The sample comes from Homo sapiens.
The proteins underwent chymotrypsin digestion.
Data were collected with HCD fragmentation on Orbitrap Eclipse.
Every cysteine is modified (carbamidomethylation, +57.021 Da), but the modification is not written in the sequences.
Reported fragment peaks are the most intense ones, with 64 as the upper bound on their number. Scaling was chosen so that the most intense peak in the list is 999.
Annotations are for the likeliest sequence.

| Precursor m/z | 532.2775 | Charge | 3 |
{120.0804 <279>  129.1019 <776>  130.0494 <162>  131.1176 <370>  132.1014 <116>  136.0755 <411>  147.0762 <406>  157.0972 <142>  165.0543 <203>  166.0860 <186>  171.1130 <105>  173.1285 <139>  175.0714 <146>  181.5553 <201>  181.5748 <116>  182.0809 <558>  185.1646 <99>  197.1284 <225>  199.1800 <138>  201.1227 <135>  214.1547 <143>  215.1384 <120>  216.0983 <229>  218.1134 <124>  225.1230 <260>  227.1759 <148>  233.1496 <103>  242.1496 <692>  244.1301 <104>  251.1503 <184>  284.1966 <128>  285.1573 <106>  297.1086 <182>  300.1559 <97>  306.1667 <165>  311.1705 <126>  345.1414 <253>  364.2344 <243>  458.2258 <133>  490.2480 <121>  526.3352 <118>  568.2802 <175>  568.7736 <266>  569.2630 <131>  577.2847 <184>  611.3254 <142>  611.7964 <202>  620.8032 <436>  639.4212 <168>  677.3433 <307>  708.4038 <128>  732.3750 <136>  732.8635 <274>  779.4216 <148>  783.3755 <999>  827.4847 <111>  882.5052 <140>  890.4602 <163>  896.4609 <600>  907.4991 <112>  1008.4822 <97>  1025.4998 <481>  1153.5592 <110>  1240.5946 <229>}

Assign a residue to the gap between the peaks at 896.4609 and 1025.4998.
Observed difference: 129.0389. Matching residue: glutamate (E). Residue mass: 129.0426.

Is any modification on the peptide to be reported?
None.

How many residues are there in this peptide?
A total of 14 residues.

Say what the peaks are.
132.1014,y1
611.3254,y5
306.1667,y5^2
783.3755,y7
896.4609,y8
1025.4998,y9
1153.5592,y10
577.2847,y10^2
1240.5946,y11
620.8032,y11^2
677.3433,y12^2
242.1496,b2
732.3750,b13^2
300.1559,y3-18
1008.4822,y9-17
568.2802,y10-18^2
568.7736,y10-17^2
611.7964,y11-18^2
732.8635,y13-17^2
225.1230,b2-17
214.1547,a2
171.1130,internal IG
173.1285,internal IS-28
201.1227,internal IS
216.0983,internal SQ
345.1414,internal SQE
458.2258,internal ISQE

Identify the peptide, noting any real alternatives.
LQISQEIGDRHGEL [very high]